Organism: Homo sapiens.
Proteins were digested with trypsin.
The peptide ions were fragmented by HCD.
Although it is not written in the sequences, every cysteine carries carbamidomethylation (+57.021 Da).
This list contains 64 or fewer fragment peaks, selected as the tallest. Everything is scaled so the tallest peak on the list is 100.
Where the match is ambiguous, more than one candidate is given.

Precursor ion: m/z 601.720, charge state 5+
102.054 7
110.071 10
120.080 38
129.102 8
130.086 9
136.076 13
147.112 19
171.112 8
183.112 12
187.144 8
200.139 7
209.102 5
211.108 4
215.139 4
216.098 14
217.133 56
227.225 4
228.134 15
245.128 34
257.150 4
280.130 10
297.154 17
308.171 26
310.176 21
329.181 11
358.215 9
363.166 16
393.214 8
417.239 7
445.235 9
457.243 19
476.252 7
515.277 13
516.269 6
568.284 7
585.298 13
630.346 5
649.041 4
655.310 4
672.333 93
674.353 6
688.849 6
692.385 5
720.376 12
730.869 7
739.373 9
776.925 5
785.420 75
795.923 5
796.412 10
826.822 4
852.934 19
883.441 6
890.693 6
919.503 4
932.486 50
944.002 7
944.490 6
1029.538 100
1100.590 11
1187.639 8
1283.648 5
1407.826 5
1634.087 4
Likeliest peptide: VAHHASENNRIFTLNLSAPFISQFYK
Assignment confidence: 0.99
Modified residues: none
Elemental formula: C138H206N38O38
Explained intensity: 87%
Bonds covered: 17 of 25
Organism: Homo sapiens
Residues whose order the peaks leave open: V1-A2, S6-F12, L16-S17
Identified fragments:
| m/z | ion |
|---|---|
| 102.054 | imm E |
| 110.071 | imm H |
| 120.080 | imm F |
| 129.102 | y1-H2O |
| 130.086 | y1-NH3 |
| 136.076 | imm Y |
| 147.112 | y1 |
| 171.112 | b2 |
| 187.144 | TL-CO internal |
| 200.139 | LN-CO internal |
| 209.102 | AH internal |
| 215.139 | TL internal |
| 216.098 | SQ internal |
| 217.133 | PF-CO internal |
| 228.134 | LN internal |
| 245.128 | PF internal |
| 308.171 | b3 |
| 310.176 | y2 |
| 329.181 | TLN internal |
| 358.215 | PFI internal |
| 363.166 | SQF internal |
| 393.214 | y6++ |
| 417.239 | a4 |
| 445.235 | b4 |
| 457.243 | y3 |
| 476.252 | FTLN internal |
| 515.277 | y8++ |
| 516.269 | b5 |
| 568.284 | y4-NH3 |
| 585.298 | y4 |
| 655.310 | y5-NH3 |
| 672.333 | y5 |
| 688.849 | b12++ |
| 720.376 | PFISQF internal |
| 730.869 | b13-NH3++ |
| 739.373 | b13++ |
| 785.420 | y6 |
| 795.923 | b14++ |
| 852.934 | b15++ |
| 932.486 | y7 |
| 944.002 | b17-H2O++ |
| 944.490 | b17-NH3++ |
| 1029.538 | y8 |
| 1100.590 | y9 |
| 1283.648 | y11-NH3 |